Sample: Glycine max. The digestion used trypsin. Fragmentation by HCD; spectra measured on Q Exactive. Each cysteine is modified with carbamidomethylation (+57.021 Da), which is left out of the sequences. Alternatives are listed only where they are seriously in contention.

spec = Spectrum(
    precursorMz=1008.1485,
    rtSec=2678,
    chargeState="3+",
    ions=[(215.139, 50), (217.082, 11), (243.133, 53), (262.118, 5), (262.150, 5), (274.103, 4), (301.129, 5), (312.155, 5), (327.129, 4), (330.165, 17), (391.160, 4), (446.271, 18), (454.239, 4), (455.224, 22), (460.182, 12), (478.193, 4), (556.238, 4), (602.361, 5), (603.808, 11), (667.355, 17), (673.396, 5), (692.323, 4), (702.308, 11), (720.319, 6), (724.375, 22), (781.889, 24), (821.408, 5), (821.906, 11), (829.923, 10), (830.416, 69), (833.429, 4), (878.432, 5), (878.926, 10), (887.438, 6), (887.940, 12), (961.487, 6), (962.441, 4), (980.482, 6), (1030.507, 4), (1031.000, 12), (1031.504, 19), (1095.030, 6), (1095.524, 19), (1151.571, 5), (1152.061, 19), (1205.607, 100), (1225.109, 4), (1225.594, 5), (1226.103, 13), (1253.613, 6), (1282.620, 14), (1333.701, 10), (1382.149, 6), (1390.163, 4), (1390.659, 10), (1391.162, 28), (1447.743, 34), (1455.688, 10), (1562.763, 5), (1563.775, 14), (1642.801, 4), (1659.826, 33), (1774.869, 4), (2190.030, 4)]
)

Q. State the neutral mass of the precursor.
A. It is 3021.424 Da, since (m/z − 1.00728) × 3 gives that value.

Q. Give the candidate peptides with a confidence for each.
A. IESEGGFIETWNPN[Deamidated]NKPFQCAGVALSR
P(correct): 0.98

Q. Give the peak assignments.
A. [(215.139, "a2"), (217.082, "int(ES)"), (243.133, "b2"), (262.118, "int(GGF)"), (262.150, "y2"), (274.103, "int(SEG)"), (301.129, "int(WN)"), (312.155, "b3-H2O"), (327.129, "int(NPN[Deamidated])"), (330.165, "b3"), (391.160, "int(EGGF)"), (446.271, "y4"), (455.224, "int(PN[Deamidated]NK)"), (602.361, "y6"), (667.355, "y12²⁺"), (673.396, "y7"), (692.323, "a7"), (702.308, "b7-H2O"), (720.319, "b7"), (724.375, "y13²⁺"), (781.889, "y14²⁺"), (821.408, "y15-H2O²⁺"), (821.906, "y15-NH3²⁺"), (830.416, "y15²⁺"), (833.429, "y8"), (878.432, "y16-H2O²⁺"), (878.926, "y16-NH3²⁺"), (887.438, "y16²⁺"), (887.940, "y16²⁺ 13C"), (961.487, "y9"), (962.441, "b9"), (980.482, "y17²⁺"), (1031.000, "y18²⁺"), (1031.504, "y18²⁺ 13C"), (1152.061, "y20²⁺"), (1205.607, "y11"), (1225.594, "y21²⁺"), (1226.103, "y21²⁺ 13C"), (1282.620, "y23²⁺"), (1333.701, "y12"), (1382.149, "y25-NH3²⁺"), (1390.659, "y25²⁺"), (1391.162, "y25²⁺ 13C"), (1447.743, "y13"), (1562.763, "y14"), (1642.801, "y15-NH3"), (1659.826, "y15")]

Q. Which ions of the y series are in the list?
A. y2, y4, y6, y7, y8, y9, y11, y12, y13, y14, y15, y16, y17, y18, y20, y21, y23 and y25.

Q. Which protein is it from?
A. Glycinin G2 (GY2, P04405), residues 42 to 68 (not unique: other genes encoding it, 1).

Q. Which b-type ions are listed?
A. b2, b3, b7 and b9.

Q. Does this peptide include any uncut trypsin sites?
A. None present.